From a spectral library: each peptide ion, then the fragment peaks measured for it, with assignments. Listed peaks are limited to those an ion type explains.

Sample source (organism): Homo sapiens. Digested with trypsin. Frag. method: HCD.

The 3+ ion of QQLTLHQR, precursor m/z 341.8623
101.0713	11 a1,
110.0716	64 Imm-H,
112.0873	4 Imm-R-NH3,
175.1191	26 y1,
187.1441	39 internal LT-CO,
197.1284	15 internal LT-H2O,
215.1388	14 internal LT,
220.6217	82 y3^2+,
239.1139	17 b2-H2O,
240.0976	28 b2-NH3,
251.1505	3 internal LH,
277.1637	21 y4^2+,
286.1512	10 y2-NH3,
303.1768	63 y2,
318.6819	3 y5-H2O^2+,
327.6876	50 y5^2+,
335.8579	33 precursor-H2O^3+,
352.1979	16 b3-H2O,
384.2287	17 y6^2+,
423.2095	5 y3-NH3,
439.2535	4 y7-H2O^2+,
439.7455	33 y7-NH3^2+,
440.2353	100 y3,
453.2452	21 b4-H2O,
454.2290	3 b4-NH3,
553.3201	46 y4,
566.3288	11 b5-H2O,
654.3679	31 y5,
767.4543	3 y6
Estimated probability: 99%

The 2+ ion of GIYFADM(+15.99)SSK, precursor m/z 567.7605
84.0811	15 Imm-K-NH3,
86.0968	25 Imm-L/I,
88.0397	1 Imm-D,
120.0808	25 Imm-F,
129.1022	15 y1-H2O,
130.0860	4 y1-NH3,
136.0755	100 Imm-Y,
143.1177	53 a2,
147.1125	7 y1,
171.1124	12 b2,
216.1339	1 y2-H2O,
234.1449	2 y2,
283.1437	27 internal YF-CO,
311.1389	7 internal YF,
321.1758	4 y3,
334.1750	8 b3,
404.2137	5 y4-CH4SO,
468.2108	7 y4,
519.2396	3 y5-CH4SO,
583.2379	9 y5,
590.2767	12 y6-CH4SO,
654.2742	30 y6,
737.3469	14 y7-CH4SO,
801.3427	19 y7,
900.4089	7 y8-CH4SO,
964.4044	9 y8
Estimated probability: 99%

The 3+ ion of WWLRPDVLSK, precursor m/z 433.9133
129.1027	30 y1-H2O,
130.0866	24 y1-NH3,
147.1133	23 y1,
159.0921	100 Imm-W,
216.1345	26 y2-H2O,
234.1451	42 y2,
345.1709	10 a2,
407.7433	9 y7^2+,
428.2366	12 precursor-NH3^3+,
446.2978	10 y4,
464.2850	93 y8^2+,
557.3260	94 y9^2+,
658.3801	22 y6,
936.4736	8 b7-NH3
Estimated probability: 99%

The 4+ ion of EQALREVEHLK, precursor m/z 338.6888
102.0554	63 a1,
110.0716	100 Imm-H,
112.0871	8 Imm-R-NH3,
129.1024	85 y1-H2O,
130.0864	53 y1-NH3,
147.1129	80 y1,
199.1317	23 y3^2+,
240.0979	34 b2-H2O,
242.1867	9 y2-H2O,
254.6469	10 y4-H2O^2+,
260.1971	41 y2,
304.1760	33 y7^3+,
313.1879	8 y5^2+,
341.8695	49 y8^3+,
362.1817	10 internal EHL-H2O,
365.5488	38 y9^3+,
368.7054	15 y6-H2O^2+,
380.1934	19 internal EHL,
397.2583	32 y3,
399.2346	10 internal LRE,
446.7534	20 y7-H2O^2+,
455.7596	35 y7^2+,
498.3040	7 internal LREV,
503.2959	12 y8-H2O^2+,
508.2886	22 y4-H2O,
512.3009	34 y8^2+,
514.2630	12 internal REVE,
526.2993	36 y4,
581.3036	50 b5-NH3,
809.4142	21 b7-NH3
Estimated probability: 99%

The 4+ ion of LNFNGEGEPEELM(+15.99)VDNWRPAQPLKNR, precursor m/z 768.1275
102.0550	19 Imm-E,
120.0808	34 Imm-F,
159.0913	6 Imm-W,
175.1185	14 y1,
211.1069	13 b2-NH3,
228.1337	49 b2,
356.1450	32 internal EPE,
375.1998	6 b3,
469.2286	7 internal PEEL,
489.2433	12 b4,
580.9670	6 y14^3+,
618.6626	6 y15^3+,
627.3881	7 y5,
633.3577	8 y10^2+,
658.2772	6 b6-NH3,
690.3870	43 y11^2+,
737.0427	100 y18^3+,
747.8972	62 y12^2+,
797.4294	69 y13^2+,
838.9468	29 y14-CH4SO^2+,
844.3453	7 b8-NH3,
861.3677	12 b8,
870.9466	54 y14^2+,
906.5058	5 y8-NH3,
923.5266	14 y8,
927.4869	30 y15^2+,
960.0089	13 y16-CH4SO^2+,
983.0118	6 y16-H2O^2+,
983.4985	5 y16-NH3^2+,
992.0054	19 y16^2+,
992.5095	25 y16^2+ 13C,
1073.0542	17 y18-CH4SO^2+,
1105.0590	51 y18^2+
Estimated probability: 99%